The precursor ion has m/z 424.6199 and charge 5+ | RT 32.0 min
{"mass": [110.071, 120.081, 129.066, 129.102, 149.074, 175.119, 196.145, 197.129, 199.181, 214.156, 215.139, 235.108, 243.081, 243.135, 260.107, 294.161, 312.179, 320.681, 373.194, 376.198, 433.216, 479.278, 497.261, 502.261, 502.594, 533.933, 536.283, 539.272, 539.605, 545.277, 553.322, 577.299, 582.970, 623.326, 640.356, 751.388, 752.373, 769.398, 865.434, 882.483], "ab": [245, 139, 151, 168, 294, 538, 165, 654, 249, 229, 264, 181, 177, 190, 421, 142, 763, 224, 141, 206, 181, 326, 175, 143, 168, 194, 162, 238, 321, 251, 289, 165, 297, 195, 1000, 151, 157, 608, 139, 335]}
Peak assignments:
110.07 → immonium H
175.12 → y1
215.14 → int LE-28
243.08 → b2-17
243.14 → int LE
260.11 → b2
312.18 → y2
320.68 → y5^2
373.19 → b3
376.20 → y6-18^2
497.26 → y8-17^2
502.26 → y12^3
502.59 → y12^3 13C
545.28 → y13^3
553.32 → y4
582.97 → y14^3
623.33 → y5-17
640.36 → y5
751.39 → y6-18
752.37 → y6-17
769.40 → y6
865.43 → y14-17^2
882.48 → y7
First choice: MQILEDHNKQLESQLHR
ID confidence: 99%
PTMs: none
Error: -0.4 ppm
Bond coverage: 10 of 16
Order not fixed by the main ion series: M1-Q2, D6-Q10, Q14-L15

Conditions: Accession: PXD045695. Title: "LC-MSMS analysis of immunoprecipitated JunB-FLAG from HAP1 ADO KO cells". Source organism: Homo sapiens. Recorded for this sample: strain: HAP1; material: cells; genotype: ADO knockout, transfected with JUNB-FLAG plasmid; health: chronic myelogenous leukemia derived cell line; treatment: non-targeting control siRNA; dose: 25 nM siRNA; medium: IMDM; extract: JUNB-FLAG immunoprecipitation (Flag-Trap), Arg-C digest. Fragmentation by HCD; spectra measured on Orbitrap Eclipse.